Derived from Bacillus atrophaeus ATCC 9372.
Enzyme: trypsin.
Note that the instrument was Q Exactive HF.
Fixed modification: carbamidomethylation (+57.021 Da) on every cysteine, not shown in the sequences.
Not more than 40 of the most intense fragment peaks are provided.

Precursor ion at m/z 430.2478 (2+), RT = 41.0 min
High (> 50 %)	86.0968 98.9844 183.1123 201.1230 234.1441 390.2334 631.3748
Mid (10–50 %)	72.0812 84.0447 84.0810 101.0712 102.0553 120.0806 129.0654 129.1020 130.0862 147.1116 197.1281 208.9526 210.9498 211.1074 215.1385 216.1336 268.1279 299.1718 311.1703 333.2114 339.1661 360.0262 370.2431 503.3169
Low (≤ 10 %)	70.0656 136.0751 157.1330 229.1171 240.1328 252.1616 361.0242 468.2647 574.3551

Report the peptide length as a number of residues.
Length: 9 residues.

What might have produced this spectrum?
#1 EVGALGVSK: 99%

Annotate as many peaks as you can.
Imm-V 72.0812; Imm-E-H2O 84.0447; Imm-K-NH3 84.0810; Imm-L/I 86.0968; GA-CO internal 101.0712; a1 102.0553; GA internal 129.0654; y1-H2O 129.1020; y1-NH3 130.0862; y1 147.1116; a2 201.1230; b2-H2O 211.1074; y2-H2O 216.1336; b2 229.1171; y2 234.1441; y5(2+) 252.1616; b3-H2O 268.1279; GALG internal 299.1718; y3 333.2114; b4-H2O 339.1661; y4 390.2334; y5 503.3169; y6 574.3551; y7 631.3748

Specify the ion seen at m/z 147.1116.
m/z 147.1116 is due to y1, that is, the last residue (K), charge 1+.